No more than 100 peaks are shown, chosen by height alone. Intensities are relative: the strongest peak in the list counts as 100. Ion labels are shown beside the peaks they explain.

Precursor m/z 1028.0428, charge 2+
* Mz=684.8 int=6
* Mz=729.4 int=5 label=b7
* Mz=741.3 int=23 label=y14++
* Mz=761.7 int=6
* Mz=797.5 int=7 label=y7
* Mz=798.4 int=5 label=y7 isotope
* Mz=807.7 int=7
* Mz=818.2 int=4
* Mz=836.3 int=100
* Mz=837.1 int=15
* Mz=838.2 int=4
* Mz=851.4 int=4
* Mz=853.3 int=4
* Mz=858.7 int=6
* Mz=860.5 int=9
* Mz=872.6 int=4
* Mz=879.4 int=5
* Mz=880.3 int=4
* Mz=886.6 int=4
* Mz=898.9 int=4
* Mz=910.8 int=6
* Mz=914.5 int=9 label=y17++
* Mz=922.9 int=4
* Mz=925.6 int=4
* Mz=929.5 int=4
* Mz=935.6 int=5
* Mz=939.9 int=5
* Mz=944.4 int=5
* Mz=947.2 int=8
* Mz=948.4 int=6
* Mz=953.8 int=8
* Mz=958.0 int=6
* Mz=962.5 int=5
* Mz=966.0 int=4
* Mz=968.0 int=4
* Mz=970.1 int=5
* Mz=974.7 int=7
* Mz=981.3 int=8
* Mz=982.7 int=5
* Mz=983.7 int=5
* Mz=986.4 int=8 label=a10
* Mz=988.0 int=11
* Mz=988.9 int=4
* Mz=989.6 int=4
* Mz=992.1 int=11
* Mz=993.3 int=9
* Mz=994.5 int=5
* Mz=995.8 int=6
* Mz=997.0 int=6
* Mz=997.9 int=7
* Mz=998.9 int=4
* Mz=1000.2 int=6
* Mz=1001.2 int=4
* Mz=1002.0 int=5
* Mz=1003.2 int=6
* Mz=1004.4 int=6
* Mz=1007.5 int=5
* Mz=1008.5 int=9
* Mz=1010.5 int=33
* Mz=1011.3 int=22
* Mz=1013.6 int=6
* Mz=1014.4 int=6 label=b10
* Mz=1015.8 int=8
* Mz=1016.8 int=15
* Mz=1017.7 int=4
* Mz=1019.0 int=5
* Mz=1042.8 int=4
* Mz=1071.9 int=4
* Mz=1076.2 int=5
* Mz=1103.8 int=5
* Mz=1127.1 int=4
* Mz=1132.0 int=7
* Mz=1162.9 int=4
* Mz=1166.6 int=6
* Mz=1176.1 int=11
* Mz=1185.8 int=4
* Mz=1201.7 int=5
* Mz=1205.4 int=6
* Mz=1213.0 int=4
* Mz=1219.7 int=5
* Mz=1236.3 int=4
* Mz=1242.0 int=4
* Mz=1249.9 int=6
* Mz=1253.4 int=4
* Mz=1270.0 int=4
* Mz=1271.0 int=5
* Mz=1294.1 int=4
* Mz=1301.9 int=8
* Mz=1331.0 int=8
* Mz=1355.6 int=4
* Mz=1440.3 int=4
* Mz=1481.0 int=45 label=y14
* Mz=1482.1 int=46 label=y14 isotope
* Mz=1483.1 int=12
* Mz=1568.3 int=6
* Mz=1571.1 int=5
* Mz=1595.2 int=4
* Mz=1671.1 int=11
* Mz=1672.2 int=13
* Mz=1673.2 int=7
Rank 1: NLAYLPGGNNMLLNINPAR (90%)
Modified residues: none
Molecular formula: C90H147N27O26S
Calculated monoisotopic mass: 2054.0731 Da
Backbone bonds with an ion: 5 of 18
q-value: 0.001
Protein match: Prohibitin (SELMODRAFT_144735, D8QQF5)
Taxon: Selaginella moellendorffii
Precursor neutral mass: 2054.071 Da
Residues the ladder does not order: N1-L2, A3-L5, P6-G7, G8-N10, M11-L12, L13-R19

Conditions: Biological source: Selaginella moellendorffii. Sample details: run type: fraction series; material: green tissue; extract: native protein extract, size exclusion chromatography; fraction: SEC fraction 12. The peptides come from proteins digested with trypsin. MS instrument: Orbitrap Fusion Lumos. Fragments were measured at unit resolution, so match them within 0.5 m/z.